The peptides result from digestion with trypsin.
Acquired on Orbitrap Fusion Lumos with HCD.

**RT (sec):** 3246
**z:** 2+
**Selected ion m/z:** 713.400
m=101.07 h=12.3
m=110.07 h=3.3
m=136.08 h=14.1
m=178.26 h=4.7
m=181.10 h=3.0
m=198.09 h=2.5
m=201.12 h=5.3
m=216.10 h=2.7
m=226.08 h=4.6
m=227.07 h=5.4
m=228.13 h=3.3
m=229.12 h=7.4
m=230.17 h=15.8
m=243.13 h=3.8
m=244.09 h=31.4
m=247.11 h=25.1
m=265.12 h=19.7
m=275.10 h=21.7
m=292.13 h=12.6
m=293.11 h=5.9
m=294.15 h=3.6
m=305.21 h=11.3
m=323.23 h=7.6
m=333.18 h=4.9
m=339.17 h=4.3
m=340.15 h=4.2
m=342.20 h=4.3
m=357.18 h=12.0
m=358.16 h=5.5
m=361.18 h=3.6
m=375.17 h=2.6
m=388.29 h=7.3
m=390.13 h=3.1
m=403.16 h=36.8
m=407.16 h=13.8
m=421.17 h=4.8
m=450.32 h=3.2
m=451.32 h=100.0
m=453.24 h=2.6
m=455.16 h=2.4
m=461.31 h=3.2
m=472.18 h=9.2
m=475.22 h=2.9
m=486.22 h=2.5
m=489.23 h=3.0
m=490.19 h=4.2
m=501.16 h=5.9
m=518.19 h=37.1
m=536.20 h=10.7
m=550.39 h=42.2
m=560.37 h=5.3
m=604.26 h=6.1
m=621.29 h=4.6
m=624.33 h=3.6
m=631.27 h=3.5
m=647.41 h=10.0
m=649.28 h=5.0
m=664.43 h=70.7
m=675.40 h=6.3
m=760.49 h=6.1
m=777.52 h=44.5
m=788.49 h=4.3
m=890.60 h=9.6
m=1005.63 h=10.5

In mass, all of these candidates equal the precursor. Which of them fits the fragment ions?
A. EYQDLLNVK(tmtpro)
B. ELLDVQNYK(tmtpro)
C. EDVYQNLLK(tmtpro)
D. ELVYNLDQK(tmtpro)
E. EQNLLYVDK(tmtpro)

Answer: A
Totals of matched b and y ions: 10 for A, 2 for B, 1 for C, 3 for D and 1 for E.

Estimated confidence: high
Peak identities:
451.32 → y1
664.43 → y3
777.52 → y4
550.39 → y2
518.19 → b4-H2O
403.16 → b3-H2O
244.09 → int. QD
275.10 → b2-H2O
265.12 → a2
136.08 → imm Y
407.16 → int. YQD
292.13 → int. YQ
101.07 → imm Q
357.18 → int. QDL
305.21 → tag ion
536.20 → b4
1005.63 → y6
647.41 → y3-NH3
890.60 → y5
229.12 → int. DL
760.49 → y4-NH3
293.11 → b2
201.12 → int. DL-CO
649.28 → b5
421.17 → b3
621.29 → a5
342.20 → int. DLL
631.27 → b5-H2O
228.13 → int. LN
216.10 → int. QD-CO